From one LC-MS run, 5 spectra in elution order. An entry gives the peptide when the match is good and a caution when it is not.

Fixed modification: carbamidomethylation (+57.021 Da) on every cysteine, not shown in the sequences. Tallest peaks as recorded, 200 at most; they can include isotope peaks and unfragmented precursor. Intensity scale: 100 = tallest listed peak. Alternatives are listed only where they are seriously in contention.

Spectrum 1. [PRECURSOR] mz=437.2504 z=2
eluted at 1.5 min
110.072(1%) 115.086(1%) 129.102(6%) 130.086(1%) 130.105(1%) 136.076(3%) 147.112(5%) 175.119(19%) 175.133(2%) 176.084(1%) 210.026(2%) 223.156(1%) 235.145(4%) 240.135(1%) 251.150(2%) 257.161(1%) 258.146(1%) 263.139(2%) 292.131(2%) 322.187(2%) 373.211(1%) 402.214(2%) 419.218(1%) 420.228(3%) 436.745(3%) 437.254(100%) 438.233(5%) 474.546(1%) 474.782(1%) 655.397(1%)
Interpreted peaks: none
Rank 1: no peptide assigned
Observed mass: 872.486 Da

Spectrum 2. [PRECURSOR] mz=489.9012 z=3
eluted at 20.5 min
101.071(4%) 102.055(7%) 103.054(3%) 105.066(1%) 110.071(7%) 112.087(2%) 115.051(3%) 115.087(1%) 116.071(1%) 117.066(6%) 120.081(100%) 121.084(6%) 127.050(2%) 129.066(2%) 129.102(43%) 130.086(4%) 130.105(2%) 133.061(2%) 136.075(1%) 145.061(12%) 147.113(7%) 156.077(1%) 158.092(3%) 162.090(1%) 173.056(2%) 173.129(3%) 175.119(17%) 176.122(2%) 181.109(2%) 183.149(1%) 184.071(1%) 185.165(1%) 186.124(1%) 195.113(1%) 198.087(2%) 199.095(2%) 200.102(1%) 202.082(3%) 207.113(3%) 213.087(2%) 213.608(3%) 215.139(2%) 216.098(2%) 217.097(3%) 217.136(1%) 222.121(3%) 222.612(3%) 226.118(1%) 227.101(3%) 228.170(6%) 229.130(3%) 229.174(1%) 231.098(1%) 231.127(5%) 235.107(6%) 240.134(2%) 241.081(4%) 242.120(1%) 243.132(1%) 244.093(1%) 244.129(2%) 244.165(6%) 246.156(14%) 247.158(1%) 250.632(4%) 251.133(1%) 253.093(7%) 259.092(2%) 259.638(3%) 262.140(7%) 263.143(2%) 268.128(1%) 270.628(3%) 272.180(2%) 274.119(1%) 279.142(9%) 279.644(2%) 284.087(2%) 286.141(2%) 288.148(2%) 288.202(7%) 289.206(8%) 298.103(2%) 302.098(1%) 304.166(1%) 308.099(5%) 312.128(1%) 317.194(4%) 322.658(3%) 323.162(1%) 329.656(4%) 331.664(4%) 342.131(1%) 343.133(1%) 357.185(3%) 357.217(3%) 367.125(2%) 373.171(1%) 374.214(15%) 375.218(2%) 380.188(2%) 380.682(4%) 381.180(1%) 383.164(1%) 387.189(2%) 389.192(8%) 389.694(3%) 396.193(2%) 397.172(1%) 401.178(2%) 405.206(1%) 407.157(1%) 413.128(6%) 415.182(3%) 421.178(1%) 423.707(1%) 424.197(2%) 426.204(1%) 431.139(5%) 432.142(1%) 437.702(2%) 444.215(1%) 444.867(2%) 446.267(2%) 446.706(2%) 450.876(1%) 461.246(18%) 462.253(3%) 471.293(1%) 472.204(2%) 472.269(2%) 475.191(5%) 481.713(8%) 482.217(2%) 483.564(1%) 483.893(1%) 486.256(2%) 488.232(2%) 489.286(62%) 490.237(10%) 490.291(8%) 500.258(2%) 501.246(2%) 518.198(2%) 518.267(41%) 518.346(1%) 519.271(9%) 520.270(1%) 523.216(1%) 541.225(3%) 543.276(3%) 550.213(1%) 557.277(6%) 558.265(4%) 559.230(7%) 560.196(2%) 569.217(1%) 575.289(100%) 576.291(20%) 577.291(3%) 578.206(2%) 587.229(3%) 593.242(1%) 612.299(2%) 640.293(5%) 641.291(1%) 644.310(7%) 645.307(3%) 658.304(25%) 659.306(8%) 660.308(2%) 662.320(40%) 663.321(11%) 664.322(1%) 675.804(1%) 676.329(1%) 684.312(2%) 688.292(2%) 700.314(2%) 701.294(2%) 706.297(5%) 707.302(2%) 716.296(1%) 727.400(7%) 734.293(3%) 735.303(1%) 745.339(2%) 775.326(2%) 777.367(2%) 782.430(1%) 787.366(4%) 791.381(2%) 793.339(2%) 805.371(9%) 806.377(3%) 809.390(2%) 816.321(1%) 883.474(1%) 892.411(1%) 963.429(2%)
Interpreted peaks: none
Rank 1: no reliable match
Observed mass: 1466.682 Da

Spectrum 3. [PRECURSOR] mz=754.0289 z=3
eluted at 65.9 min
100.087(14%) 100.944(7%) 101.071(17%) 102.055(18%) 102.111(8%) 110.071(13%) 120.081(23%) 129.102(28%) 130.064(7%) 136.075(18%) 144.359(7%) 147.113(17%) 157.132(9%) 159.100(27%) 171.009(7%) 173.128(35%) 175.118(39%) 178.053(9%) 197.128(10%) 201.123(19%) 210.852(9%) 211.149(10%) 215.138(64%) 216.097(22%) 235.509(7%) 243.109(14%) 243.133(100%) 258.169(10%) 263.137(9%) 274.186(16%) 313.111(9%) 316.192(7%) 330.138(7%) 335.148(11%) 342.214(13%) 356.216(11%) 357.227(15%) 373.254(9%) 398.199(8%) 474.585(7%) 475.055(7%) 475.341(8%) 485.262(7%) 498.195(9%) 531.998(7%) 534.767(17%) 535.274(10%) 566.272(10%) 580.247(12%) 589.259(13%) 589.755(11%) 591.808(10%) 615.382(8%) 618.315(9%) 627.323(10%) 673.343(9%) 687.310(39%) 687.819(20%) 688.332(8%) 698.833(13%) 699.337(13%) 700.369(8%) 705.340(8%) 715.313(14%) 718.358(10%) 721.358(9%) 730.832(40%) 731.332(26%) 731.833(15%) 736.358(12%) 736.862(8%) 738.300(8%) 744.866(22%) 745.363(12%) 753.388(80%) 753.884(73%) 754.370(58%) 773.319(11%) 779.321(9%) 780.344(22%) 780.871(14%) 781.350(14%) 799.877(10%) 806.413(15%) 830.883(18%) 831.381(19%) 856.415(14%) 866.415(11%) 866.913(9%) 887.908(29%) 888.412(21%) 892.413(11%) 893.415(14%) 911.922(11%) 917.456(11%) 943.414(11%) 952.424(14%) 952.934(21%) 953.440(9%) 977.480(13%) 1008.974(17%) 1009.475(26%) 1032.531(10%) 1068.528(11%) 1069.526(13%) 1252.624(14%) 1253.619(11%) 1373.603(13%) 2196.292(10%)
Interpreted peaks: none
Rank 1: none found
Observed mass: 2259.065 Da

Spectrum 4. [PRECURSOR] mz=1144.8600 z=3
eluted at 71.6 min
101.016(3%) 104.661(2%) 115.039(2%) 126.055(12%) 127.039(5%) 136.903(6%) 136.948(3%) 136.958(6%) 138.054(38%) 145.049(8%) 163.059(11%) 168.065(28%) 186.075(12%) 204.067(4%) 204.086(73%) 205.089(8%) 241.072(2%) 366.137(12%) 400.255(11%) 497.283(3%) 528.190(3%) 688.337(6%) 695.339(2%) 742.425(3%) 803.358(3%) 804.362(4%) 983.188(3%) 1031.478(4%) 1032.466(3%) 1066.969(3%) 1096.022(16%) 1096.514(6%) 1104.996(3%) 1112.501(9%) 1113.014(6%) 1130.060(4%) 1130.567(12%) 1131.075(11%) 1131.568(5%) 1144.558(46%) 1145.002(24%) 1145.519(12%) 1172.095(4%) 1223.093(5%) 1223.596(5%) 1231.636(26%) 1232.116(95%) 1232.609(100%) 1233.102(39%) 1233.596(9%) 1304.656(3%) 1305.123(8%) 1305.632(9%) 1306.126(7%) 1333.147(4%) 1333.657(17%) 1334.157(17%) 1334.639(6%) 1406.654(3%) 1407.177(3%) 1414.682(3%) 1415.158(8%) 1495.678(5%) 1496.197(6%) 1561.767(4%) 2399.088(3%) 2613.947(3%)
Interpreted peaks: none
Rank 1: unknown
Observed mass: 3431.558 Da

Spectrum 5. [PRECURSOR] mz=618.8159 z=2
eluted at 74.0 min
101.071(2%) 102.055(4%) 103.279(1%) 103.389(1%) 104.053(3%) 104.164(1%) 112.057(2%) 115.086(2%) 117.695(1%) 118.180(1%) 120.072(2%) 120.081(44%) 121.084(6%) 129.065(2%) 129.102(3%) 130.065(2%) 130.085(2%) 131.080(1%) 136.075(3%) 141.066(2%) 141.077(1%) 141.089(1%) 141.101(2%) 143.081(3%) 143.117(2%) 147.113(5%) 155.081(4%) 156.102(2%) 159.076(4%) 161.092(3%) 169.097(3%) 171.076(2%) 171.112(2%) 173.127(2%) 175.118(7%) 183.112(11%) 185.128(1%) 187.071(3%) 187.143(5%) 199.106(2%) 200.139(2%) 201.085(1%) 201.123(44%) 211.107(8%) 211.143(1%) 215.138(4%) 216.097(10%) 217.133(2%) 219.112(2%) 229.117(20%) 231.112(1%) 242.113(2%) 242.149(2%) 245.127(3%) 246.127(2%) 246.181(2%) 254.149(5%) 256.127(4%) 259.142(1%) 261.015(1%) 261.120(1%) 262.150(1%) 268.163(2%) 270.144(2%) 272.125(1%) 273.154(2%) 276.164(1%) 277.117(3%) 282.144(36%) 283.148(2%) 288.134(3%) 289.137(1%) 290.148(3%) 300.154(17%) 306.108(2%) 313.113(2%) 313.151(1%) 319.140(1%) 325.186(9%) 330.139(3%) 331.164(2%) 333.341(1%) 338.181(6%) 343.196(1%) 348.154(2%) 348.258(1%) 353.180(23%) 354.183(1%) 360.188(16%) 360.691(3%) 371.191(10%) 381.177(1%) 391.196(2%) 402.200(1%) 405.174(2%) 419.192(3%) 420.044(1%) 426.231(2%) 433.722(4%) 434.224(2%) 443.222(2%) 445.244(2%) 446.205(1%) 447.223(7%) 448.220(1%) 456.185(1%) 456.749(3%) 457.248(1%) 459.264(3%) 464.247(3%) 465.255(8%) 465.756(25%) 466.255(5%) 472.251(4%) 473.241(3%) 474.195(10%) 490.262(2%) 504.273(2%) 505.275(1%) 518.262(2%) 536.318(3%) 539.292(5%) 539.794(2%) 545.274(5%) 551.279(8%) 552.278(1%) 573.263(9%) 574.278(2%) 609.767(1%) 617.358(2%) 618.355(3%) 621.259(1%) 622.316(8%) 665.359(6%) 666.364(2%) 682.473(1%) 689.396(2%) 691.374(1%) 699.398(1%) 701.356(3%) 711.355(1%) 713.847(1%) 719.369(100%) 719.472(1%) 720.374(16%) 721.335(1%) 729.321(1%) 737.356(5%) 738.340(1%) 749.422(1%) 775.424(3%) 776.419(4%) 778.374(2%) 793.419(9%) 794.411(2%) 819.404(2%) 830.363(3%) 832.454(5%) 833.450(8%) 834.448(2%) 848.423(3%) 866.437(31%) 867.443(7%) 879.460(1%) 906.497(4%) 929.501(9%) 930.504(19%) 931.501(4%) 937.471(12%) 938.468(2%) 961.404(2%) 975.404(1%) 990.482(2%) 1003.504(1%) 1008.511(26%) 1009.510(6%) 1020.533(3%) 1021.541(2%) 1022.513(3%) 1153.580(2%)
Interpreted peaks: none
Rank 1: unknown
Observed mass: 1235.617 Da

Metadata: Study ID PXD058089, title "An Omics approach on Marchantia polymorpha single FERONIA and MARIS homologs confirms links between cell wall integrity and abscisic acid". Sample organism: Marchantia polymorpha. Experimental condition: run type: fraction series; material: thallus with rhizoids; pooled conditions: Tak-1, Tak-2, Mpfer-1, Mpmri-1; extract: strong cation exchange fractionation; fraction: SCX fraction 7. Peptides were produced with trypsin as the protease. The mass spectrometer used was Q Exactive Plus, with HCD as the fragmentation method.